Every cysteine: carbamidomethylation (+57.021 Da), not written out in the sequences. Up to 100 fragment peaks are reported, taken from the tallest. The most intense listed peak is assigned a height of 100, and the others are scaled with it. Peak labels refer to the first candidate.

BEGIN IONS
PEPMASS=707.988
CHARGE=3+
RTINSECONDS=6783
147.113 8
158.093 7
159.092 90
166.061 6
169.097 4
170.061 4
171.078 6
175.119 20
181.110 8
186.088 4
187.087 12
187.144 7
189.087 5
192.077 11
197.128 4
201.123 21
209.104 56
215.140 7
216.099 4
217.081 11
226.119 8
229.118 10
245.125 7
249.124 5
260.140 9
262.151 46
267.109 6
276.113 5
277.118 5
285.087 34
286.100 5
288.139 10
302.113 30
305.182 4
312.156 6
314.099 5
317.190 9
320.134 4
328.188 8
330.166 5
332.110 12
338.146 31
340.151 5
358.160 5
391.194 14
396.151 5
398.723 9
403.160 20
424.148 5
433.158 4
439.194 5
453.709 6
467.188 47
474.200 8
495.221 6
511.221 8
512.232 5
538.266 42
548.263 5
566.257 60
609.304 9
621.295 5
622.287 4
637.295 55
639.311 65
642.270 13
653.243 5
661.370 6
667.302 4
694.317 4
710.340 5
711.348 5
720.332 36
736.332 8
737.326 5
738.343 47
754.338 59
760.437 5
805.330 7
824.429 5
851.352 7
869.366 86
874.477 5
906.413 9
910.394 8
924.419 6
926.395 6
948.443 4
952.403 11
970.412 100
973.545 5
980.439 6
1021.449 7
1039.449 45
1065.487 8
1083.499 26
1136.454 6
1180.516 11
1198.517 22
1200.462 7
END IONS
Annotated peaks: 175.119 is y1, 262.151 is y2, 391.194 is y3, 538.266 is y4, 639.311 is y5, 754.338 is y6, 869.366 is y7, 970.412 is y8, 1083.499 is y9, 1198.517 is y10, 209.104 is b2, 338.146 is b3, 467.188 is b4, 566.257 is b5, 637.295 is b6, 738.343 is b7, 924.419 is b8, 1039.449 is b9, 158.093 is y1-NH3, 245.125 is y2-NH3, 621.295 is y5-H2O, 622.287 is y5-NH3, 736.332 is y6-H2O, 851.352 is y7-H2O, 952.403 is y8-H2O, 1065.487 is y9-H2O, 1180.516 is y10-H2O, 320.134 is b3-H2O, 720.332 is b7-H2O, 906.413 is b8-H2O, 453.709 is b8-H2O^2+, 511.221 is b9-H2O^2+, 181.110 is a2, 439.194 is a4, 609.304 is a6, 187.144 is internal LT-CO, 189.087 is internal TD-CO, 197.128 is internal LT-H2O, 201.123 is internal EV-CO, 215.140 is internal LT, 217.081 is internal TD, 229.118 is internal EV, 249.124 is internal TF, 267.109 is internal HE, 277.118 is internal FE, 302.113 is internal WD, 312.156 is internal DLT-H2O, 314.099 is internal TDD-H2O, 330.166 is internal DLT, 332.110 is internal TDD, 340.151 is internal EEV-H2O, 358.160 is internal EEV, 396.151 is internal HEE, 403.160 is internal TWD, 433.158 is internal TDDT, 474.200 is internal ATWD, 495.221 is internal HEEV, 159.092 is imm(W)
Proposed peptide: AHEEVATWDLTDDTFESR, almost certain, 99%
Modified residues: none | Elemental formula: C91H132N24O35 | Backbone bonds with an ion: 16 of 17 | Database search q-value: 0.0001 | Stretches of unproven order: A1-H2

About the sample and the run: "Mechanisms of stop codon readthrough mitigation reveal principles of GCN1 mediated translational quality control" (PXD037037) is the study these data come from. The study's record names Caenorhabditis elegans and Homo sapiens. Digestion was done with trypsin. Precursors were fragmented using HCD; instrument: Q Exactive HF.